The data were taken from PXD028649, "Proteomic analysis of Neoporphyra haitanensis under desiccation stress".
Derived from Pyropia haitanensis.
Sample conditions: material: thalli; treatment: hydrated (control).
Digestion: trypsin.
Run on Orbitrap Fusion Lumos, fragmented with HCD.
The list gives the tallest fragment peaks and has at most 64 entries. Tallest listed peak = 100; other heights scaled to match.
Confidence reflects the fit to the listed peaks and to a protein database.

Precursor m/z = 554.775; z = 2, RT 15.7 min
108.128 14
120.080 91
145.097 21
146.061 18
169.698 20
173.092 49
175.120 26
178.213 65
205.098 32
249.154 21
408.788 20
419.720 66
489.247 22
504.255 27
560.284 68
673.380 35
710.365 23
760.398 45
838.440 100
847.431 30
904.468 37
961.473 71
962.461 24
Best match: FGGSSLANAER
P(correct): 99%
Not ruled out: none
Formula: C46H73N15O17; Theoretical neutral mass: 1107.5309 Da; Matched intensity: 42%; Backbone bonds with an ion: 7 of 10; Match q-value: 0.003; Source protein: Uncharacterized protein (I4F81_001502, A0ACC3BMT7); Location: 118-128; Measured neutral mass: 1107.535 Da
Peaks accounted for:
175.120  y(1)
489.247  y(4)
560.284  y(5)
760.398  y(7)
847.431  y(8)
961.473  y(10)
205.098  b(2)
120.080  immonium F